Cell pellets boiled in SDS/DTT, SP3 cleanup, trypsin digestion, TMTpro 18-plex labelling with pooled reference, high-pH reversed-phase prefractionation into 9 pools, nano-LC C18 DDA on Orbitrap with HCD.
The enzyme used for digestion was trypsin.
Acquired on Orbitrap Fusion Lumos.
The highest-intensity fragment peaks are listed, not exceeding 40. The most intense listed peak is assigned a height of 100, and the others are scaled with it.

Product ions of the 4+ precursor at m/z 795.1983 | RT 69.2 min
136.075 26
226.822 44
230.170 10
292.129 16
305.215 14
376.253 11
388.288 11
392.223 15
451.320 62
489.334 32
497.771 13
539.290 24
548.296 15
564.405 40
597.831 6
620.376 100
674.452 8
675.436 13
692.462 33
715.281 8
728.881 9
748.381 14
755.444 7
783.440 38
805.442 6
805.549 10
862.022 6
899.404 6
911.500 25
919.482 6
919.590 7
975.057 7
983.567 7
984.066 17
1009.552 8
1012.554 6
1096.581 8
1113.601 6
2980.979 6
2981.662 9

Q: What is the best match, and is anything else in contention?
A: [+304.2071]-ALMYQTTVNEEK[+304.2071]NQNIQLK[+304.2071]
Probability correct: 99%
Alternative assignments: none found

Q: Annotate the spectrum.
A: 620.376 (b3); 451.320 (y1); 564.405 (y2); 783.440 (b4); 692.462 (y3); 489.334 (b2); 136.075 (imm Y); 911.500 (b5); 292.129 (YQ internal); 305.215 (intact tag); 675.436 (y3-17); 376.253 (b1); 805.549 (y4); 674.452 (y3-18); 983.567 (y11(2+)); 975.057 (y11-17(2+)); 919.590 (y5); 755.444 (a4); 862.022 (y9(2+)); 805.442 (NEEK[+304.2071] internal); 1113.601 (b7); 1012.554 (b6)

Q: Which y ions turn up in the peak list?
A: y1, y2, y3, y4, y5, y9 and y11.